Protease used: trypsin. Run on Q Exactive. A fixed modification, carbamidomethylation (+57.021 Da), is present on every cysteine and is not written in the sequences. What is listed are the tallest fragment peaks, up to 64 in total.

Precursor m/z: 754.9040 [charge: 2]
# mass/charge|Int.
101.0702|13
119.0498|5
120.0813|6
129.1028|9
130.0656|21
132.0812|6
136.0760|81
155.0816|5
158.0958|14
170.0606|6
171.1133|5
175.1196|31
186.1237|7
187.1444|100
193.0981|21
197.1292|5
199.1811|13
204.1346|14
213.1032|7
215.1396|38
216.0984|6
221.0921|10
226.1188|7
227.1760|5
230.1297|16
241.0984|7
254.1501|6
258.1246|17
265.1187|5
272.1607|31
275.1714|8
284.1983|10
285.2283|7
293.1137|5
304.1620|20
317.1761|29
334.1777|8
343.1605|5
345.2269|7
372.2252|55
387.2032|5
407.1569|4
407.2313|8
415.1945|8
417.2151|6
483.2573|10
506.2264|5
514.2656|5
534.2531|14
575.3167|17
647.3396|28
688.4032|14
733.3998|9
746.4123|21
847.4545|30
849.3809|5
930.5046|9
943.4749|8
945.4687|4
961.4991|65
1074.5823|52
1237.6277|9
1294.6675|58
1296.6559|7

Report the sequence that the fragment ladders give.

At charge 2+, a precursor m/z of 754.9040 gives a neutral mass of 1507.793 Da.

The y series is read from the C-terminus and starts from water plus a proton (19.018):
y1 175.1196: +156.1018 = R
y2 304.1620: +129.0424 = E
y4 534.2531: +230.0911 = possibly E + T, or M + V (order not shown)
y5 647.3396: +113.0865 = L/I
y6 746.4123: +99.0727 = V
y7 847.4545: +101.0422 = T
y8 961.4991: +114.0446 = N
y9 1074.5823: +113.0832 = L/I
y11 1294.6675: +220.0852 = possibly G + Y (order not shown)
Subtract the last y ion from the whole peptide (MH+): 214.13 = possibly L/I + T (order not shown)

Here is the b series, read from the N-terminus and starting from a proton (1.007):
b2 215.1396: +214.1323 = possibly L/I + T (order not shown)
b3 272.1607: +57.0211 = G

Joining the ladders at b 272.1607 and y 1074.5823: 163.07 = Y

Result: [214.1323]GYLNTVL[230.0911]ER, incomplete where a mass is shown. L = Leu or Ile.

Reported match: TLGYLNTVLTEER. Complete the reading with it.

214.1323: TL, 214.132 by calculation
230.0911: TE, 230.090 by calculation
Calculated mass 1507.788 Da; observed 1507.793 Da.

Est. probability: 0.99
Peak labels: 187.14 is a2; 136.08 is immonium Y; 961.50 is y8; 1294.67 is y11; 1074.58 is y9; 215.14 is b2; 272.16 is b3; 175.12 is y1; 847.45 is y7; 647.34 is y5; 746.41 is y6; 193.10 is internal GY-CO; 304.16 is y2; 534.25 is y4; 221.09 is internal GY; 415.19 is y3-H2O; 334.18 is internal LGY; 417.22 is b4-H2O; 216.10 is internal NT; 254.15 is b3-H2O; 197.13 is b2-H2O; 171.11 is internal LG
Probable second peptide in the scan: LIGAPPGYVGYDEGGQLTEAVR, charge 3, m/z 754.72; its peaks: 227.18 is b2; 284.20 is b3; 345.23 is y3; 575.32 is y5; 688.40 is y6; 930.50 is y9